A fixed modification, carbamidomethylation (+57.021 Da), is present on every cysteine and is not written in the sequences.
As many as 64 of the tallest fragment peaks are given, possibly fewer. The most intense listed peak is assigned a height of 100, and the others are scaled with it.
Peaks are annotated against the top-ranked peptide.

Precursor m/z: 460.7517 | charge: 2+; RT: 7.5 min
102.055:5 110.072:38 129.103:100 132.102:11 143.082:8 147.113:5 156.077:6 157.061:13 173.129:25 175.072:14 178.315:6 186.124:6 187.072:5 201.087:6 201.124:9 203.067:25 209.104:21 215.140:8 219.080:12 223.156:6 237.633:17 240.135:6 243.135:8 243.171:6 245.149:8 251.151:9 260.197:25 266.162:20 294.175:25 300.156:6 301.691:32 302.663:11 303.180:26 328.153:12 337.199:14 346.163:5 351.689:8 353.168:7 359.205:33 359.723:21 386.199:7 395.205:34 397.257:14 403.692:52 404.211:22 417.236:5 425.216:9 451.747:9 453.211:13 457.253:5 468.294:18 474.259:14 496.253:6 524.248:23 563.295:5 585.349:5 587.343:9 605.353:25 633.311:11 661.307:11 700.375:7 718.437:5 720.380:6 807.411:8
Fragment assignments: 132.10 = y1, 260.20 = y2, 397.26 = y3, 468.29 = y4, 605.35 = y5, 303.18 = y5(2+), 718.44 = y6, 359.72 = y6(2+), 417.24 = y7(2+), 203.07 = b2, 453.21 = b4, 524.25 = b5, 661.31 = b6, 395.21 = b7(2+), 243.17 = y2-NH3, 386.20 = b7-H2O(2+), 175.07 = a2, 425.22 = a4, 496.25 = a5, 633.31 = a6, 451.75 = precursor-H2O(2+), 337.20 = int(AHK), 346.16 = int(HAH), 474.26 = int(HAHK), 110.07 = immonium H
Potential peptides:
1) SDLHAHKL (prob. 99%)
Molecular formula: C40H65N13O12
Theoretical neutral mass: 919.4876 Da
Precursor mass error: +1.4 ppm
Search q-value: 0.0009
Measured neutral mass: 919.489 Da

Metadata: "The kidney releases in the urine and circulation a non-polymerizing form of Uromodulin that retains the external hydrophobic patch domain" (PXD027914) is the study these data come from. Material from Homo sapiens was analysed. Sample details: method: Orbitrap Fusion Lumos, chymotrypsin digest, EThcD. Digestion protease: chymotrypsin. Dissociation method: HCD.